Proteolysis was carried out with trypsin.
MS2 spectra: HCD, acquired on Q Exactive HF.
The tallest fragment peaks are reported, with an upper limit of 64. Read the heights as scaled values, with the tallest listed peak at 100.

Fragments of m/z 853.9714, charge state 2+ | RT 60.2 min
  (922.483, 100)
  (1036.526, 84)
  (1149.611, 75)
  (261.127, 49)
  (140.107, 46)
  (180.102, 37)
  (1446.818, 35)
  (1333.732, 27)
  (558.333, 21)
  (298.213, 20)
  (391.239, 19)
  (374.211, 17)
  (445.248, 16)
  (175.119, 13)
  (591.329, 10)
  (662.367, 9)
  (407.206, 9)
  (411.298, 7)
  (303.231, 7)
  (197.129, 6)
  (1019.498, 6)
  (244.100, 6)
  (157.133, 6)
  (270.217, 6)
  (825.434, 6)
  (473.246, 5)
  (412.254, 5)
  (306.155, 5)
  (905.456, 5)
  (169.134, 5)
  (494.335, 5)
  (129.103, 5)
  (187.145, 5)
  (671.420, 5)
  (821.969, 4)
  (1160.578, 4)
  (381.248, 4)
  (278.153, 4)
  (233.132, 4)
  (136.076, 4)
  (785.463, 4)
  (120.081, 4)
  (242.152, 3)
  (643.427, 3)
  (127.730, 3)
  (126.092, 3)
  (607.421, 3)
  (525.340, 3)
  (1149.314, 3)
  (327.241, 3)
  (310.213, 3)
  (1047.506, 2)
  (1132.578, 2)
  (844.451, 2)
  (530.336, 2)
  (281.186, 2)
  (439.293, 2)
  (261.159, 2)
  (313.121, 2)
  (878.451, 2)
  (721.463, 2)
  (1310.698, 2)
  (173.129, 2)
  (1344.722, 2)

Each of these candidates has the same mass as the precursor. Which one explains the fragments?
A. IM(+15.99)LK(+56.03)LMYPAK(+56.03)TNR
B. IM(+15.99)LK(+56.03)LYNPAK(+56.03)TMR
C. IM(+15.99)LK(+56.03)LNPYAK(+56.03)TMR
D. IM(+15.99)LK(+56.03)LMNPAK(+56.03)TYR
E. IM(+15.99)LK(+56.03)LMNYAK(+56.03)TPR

Answer: C, IM(+15.99)LK(+56.03)LNPYAK(+56.03)TMR. Series b and y, matched ions: 9 for A, 13 for B, 15 for C, 9 for D and 9 for E.

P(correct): 90%
Explained peaks: 136.076 = immonium Y, 175.119 = y(1), 197.129 = b(2)-CH4SO, 233.132 = a(2), 261.127 = b(2), 270.217 = int. LK(+56.03)-CO, 298.213 = int. LK(+56.03), 310.213 = b(3)-CH4SO, 374.211 = b(3), 407.206 = y(3), 411.298 = int. LK(+56.03)L, 412.254 = int. K(+56.03)LN, 445.248 = int. M(+15.99)LK(+56.03), 494.335 = b(4)-CH4SO, 525.340 = int. LK(+56.03)LN, 530.336 = a(4), 558.333 = b(4), 591.329 = y(4), 607.421 = b(5)-CH4SO, 662.367 = y(5), 671.420 = b(5), 721.463 = b(6)-CH4SO, 785.463 = b(6), 821.969 = parent-CH4SO++, 825.434 = y(6), 905.456 = y(7)-NH3, 922.483 = y(7), 1019.498 = y(8)-NH3, 1036.526 = y(8), 1132.578 = y(9)-NH3, 1149.611 = y(9), 1333.732 = y(10), 1446.818 = y(11)